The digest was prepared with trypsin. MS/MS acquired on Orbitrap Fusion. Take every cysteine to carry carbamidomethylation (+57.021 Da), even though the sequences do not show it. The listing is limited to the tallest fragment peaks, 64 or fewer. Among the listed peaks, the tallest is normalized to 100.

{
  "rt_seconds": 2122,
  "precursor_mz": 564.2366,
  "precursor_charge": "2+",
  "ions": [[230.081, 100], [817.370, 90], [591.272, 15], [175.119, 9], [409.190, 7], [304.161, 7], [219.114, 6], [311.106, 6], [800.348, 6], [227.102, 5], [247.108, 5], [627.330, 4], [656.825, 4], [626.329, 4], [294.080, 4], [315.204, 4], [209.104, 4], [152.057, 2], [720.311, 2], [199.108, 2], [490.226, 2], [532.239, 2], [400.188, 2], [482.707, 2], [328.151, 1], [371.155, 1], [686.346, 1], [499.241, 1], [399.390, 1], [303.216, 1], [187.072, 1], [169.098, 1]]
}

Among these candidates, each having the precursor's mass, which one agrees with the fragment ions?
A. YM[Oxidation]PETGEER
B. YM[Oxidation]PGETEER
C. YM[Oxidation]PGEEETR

Option: A; peptide: YM[Oxidation]PETGEER. In terms of matched b and y ions, the counts are 9 for A, 7 for B and 6 for C.

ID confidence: near certain, 99%
Peak identities: 175.119 y_1; 187.072 int GE; 199.108 int PE-CO; 227.102 int PE; 247.108 b_2-CH4SO; 304.161 y_2; 311.106 b_2; 328.151 int PET; 409.190 y_7²⁺; 482.707 y_8²⁺; 490.226 y_4; 532.239 parent-CH4SO²⁺; 591.272 y_5; 720.311 y_6; 800.348 y_7-NH3; 817.370 y_7